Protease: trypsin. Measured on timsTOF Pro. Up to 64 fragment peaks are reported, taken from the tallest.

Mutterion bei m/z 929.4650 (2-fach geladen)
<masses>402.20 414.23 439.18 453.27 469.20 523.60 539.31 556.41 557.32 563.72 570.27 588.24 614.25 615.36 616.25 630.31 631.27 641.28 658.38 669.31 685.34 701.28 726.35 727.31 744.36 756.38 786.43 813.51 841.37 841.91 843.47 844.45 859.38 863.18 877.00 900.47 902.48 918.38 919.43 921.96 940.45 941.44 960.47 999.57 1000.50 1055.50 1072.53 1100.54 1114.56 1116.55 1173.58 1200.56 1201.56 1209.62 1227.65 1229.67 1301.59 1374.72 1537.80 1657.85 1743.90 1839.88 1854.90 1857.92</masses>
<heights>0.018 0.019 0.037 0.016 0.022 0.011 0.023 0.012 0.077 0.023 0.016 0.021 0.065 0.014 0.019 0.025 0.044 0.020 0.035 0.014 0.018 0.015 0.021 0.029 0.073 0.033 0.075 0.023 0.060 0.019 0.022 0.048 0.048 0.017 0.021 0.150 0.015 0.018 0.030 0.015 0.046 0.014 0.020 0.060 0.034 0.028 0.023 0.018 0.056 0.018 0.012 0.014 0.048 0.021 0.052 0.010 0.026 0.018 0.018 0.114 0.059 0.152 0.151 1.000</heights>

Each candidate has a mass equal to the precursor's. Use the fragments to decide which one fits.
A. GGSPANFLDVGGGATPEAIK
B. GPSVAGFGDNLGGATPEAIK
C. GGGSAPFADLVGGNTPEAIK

Candidate A. Matched b and y ions by option: 13 for A, 6 for B and 5 for C.

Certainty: almost certain, 99%
Annotation:
539.31 → y5-H2O+
557.32 → y5+
614.25 → b7-NH3+
631.27 → b7+
658.38 → y6+
726.35 → b8-H2O+
744.36 → b8+
786.43 → y8+
841.37 → b9-H2O+
843.47 → y9+
859.38 → b9+
900.47 → y10+
940.45 → b10-H2O+
941.44 → b10-NH3+
1114.56 → y12+
1200.56 → b14+
1209.62 → y13-H2O+
1227.65 → y13+
1301.59 → b15+
1374.72 → y14+
1743.90 → y18+
1857.92 → prec+